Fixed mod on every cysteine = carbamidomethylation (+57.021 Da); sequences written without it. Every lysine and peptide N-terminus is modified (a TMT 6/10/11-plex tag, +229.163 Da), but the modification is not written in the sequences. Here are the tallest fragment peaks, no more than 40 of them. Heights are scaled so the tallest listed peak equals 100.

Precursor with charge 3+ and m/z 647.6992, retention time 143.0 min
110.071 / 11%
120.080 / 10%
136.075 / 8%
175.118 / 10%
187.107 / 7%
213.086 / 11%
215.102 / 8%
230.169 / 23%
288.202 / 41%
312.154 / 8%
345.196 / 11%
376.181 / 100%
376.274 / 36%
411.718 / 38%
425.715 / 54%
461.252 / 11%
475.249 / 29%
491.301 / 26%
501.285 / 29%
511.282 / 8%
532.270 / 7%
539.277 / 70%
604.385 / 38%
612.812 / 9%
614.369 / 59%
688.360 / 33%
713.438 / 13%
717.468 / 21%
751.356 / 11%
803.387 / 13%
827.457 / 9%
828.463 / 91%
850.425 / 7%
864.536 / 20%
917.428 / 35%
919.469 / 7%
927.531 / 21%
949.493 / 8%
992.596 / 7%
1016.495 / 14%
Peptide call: N(+0.98)GHPDVVQFLLDK
Confidence in the match: 0.99
Other candidates: none found
Calculated monoisotopic mass: 1940.0773 Da
Matched intensity: 55%
Backbone bonds with an ion: 10 of 12
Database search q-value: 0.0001
Protein: NAD-capped RNA hydrolase NUDT12 (NUDT12, A0ABI7Z6I1)
Organism: Felis catus
Neutral mass: 1940.076 Da
Annotation: 110.07 (H immonium) | 120.08 (F immonium) | 187.11 (internal DV-CO) | 213.09 (internal PD) | 215.10 (internal DV) | 230.17 (intact tag) | 312.15 (internal PDV) | 345.20 (b1) | 376.18 (b5^2) | 376.27 (y1) | 425.72 (b6^2) | 475.25 (b7^2) | 491.30 (y2) | 511.28 (a3) | 539.28 (b3) | 604.39 (y3) | 612.81 (b9^2) | 717.47 (y4) | 751.36 (b5) | 850.43 (b6) | 864.54 (y5) | 949.49 (b7) | 992.60 (y6)

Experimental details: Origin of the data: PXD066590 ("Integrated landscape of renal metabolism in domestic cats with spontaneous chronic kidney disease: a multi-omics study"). Taxon: Felis catus. Recorded for this sample: material: kidney cortex. The digest was prepared with trypsin. These spectra were measured on Orbitrap Fusion Lumos.